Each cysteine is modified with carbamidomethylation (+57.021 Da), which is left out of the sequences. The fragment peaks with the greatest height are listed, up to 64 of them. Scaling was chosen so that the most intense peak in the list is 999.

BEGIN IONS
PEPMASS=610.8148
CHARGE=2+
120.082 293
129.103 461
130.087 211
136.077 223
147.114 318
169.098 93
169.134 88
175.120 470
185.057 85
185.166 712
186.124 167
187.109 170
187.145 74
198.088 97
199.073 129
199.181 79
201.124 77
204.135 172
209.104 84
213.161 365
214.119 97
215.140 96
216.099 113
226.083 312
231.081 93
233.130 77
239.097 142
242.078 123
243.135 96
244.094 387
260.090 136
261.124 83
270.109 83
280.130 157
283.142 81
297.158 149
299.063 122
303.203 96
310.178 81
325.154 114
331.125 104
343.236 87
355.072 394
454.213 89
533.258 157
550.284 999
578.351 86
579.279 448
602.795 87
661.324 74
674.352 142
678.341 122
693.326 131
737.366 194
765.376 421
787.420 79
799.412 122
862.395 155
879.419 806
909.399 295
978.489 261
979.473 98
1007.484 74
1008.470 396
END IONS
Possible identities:
* VIVSENPGDYK [0.99]
Calculated mass: 1219.6085 Da
Precursor mass error: +5.4 ppm
Share of listed intensity explained: 30%
Bonds covered: 6 of 10
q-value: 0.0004
Assigned peaks:
129.103: y1-18
130.087: y1-17
136.077: imm Y
147.114: y1
185.166: a2
213.161: b2
270.109: PGD internal
310.178: y2
331.125: SEN internal
579.279: y5
693.326: y6
909.399: y8
1008.470: y9

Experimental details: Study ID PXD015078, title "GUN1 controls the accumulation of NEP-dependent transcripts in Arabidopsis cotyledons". Taxon: Arabidopsis thaliana. The sample: strain: Col-0; genotype: wild type; material: seedlings (cotyledons); treatment: none (no lincomycin); time: 6 days after sowing; extract: soluble protein fraction. Digest: trypsin. Instrument for these spectra: Q Exactive.